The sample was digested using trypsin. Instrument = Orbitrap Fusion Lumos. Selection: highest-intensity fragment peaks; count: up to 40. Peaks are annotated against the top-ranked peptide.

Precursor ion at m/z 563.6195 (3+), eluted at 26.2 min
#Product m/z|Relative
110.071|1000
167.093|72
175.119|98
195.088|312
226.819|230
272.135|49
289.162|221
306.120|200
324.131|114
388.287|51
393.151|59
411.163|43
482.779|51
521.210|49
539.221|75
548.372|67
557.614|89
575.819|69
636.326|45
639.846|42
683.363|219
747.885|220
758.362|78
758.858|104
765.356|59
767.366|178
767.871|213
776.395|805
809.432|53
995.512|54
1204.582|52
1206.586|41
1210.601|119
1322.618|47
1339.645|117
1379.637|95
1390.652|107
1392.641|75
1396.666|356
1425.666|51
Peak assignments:
  175.119 y1
  289.162 y2
  482.779 y5++
  575.819 y6++
  639.846 y7++
  683.363 y8++
  747.885 y9++
  776.395 y10++
  195.088 b2
  324.131 b3
  411.163 b4
  539.221 b5
  636.326 b8++
  272.135 y2-NH3
  306.120 b3-H2O
  393.151 b4-H2O
  521.210 b5-H2O
  167.093 a2
  557.614 precursor-H2O+++
  110.071 imm(H)
Sequence: HGESQWNK[TMTpro]ENR
Certainty: near certain
Competing matches: nothing close
Modifications: a TMTpro tag on K8; Calculated monoisotopic mass: 1687.8351 Da; Mass error: +0.9 ppm; Matched intensity: 64%; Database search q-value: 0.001; Measured neutral mass: 1687.837 Da; Residues whose order the peaks leave open: N7-K8